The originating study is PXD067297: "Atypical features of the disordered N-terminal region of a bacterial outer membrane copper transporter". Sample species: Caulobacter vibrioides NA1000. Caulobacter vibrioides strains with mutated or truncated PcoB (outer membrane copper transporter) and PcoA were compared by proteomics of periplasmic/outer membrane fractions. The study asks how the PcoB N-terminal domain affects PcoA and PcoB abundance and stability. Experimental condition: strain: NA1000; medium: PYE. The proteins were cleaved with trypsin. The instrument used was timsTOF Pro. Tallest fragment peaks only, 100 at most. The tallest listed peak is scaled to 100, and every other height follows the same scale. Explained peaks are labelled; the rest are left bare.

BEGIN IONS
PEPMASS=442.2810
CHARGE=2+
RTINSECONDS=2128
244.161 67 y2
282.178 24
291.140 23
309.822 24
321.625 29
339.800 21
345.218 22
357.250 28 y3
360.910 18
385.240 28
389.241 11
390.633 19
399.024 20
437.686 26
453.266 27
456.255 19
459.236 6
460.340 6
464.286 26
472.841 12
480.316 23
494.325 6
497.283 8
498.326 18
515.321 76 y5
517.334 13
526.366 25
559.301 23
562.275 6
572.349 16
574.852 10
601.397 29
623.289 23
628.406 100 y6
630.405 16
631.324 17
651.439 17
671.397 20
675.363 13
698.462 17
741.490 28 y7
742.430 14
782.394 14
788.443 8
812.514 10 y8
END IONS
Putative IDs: {"AALLASLPK": 0.99}
Matched intensity: 31%; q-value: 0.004; Taxon: Caulobacter vibrioides; Termini: one end was not made by the enzyme